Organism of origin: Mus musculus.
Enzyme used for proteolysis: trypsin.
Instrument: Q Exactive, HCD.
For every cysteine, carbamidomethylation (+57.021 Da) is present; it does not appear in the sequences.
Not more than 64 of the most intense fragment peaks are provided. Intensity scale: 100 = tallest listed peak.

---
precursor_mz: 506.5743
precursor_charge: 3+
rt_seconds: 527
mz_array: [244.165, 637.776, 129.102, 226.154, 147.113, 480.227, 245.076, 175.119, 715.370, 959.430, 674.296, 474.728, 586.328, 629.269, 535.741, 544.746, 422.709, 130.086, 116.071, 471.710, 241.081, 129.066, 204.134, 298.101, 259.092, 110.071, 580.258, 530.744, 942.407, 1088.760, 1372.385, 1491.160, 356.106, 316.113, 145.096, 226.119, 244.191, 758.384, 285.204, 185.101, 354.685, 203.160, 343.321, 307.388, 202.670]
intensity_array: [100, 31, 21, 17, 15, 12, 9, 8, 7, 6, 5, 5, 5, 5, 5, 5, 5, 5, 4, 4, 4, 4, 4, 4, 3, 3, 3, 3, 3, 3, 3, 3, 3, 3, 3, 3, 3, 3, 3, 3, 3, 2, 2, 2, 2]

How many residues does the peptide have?
13 residues.

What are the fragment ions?
147.113  y1
244.165  y2
674.296  y6
285.204  b2
586.328  b5
715.370  b6
422.709  b7^2
959.430  b8
480.227  b8^2
544.746  b9^2
580.258  b10^2
637.776  b11^2
129.102  y1-18
130.086  y1-17
226.154  y2-18
942.407  b8-17
471.710  b8-17^2
535.741  b9-18^2
629.269  b11-17^2
241.081  internal EE-18
245.076  internal ED
259.092  internal EE
298.101  internal DEA-18
316.113  internal DEA

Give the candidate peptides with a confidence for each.
KRTAEEEDEADPK
Assignment confidence: 99%
Alternatives: none